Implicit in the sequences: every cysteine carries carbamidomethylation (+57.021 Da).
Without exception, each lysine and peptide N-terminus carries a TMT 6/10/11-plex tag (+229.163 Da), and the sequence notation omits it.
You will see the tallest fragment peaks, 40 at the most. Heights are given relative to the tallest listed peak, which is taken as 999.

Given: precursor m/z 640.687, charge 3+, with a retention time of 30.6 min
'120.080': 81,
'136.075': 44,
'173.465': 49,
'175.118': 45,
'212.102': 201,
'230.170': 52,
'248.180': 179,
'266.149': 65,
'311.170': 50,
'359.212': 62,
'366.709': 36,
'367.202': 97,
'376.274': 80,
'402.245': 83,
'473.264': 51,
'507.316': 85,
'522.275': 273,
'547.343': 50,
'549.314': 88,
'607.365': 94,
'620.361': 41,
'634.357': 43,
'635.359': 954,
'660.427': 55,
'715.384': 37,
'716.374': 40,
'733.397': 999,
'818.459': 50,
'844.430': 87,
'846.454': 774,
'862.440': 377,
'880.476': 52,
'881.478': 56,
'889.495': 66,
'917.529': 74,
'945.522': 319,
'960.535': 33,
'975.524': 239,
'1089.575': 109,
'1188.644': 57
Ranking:
* EYIPNVIEPSFGIGR, probability 99%
Modified residues: only the fixed ones | Calculated mass: 1919.0356 Da | Bond coverage: 11 of 14 | Protein match: glycine--tRNA ligase (CTHT_0023340, G0S4S3) | Residues: 496-510
Peaks accounted for:
175.118	y1+
402.245	y4+
549.314	y5+
733.397	y7+
367.202	y7++
862.440	y8+
975.524	y9+
1188.644	y11+
359.212	b1+
522.275	b2+
635.359	b3+
846.454	b5+
945.522	b6+
715.384	y7-H2O+
716.374	y7-NH3+
844.430	y8-H2O+
607.365	a3+
818.459	a5+
917.529	a6+
212.102	int. PN
311.170	int. PNV
120.080	Imm-F
136.075	Imm-Y
230.170	cleaved tag

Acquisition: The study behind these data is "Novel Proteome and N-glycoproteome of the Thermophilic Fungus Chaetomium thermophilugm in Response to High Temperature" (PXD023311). Source species: Thermochaetoides thermophila. Conditions of this sample: strain: CGMCC 3.17990; material: mycelium; medium: CCM medium; time: 3 days growth; temperature: 30, 50 and 55 °C mixed in one TMT set; fraction: 8. Digestion enzyme: trypsin. Peptides were fragmented with HCD and the spectra were recorded on Q Exactive Plus.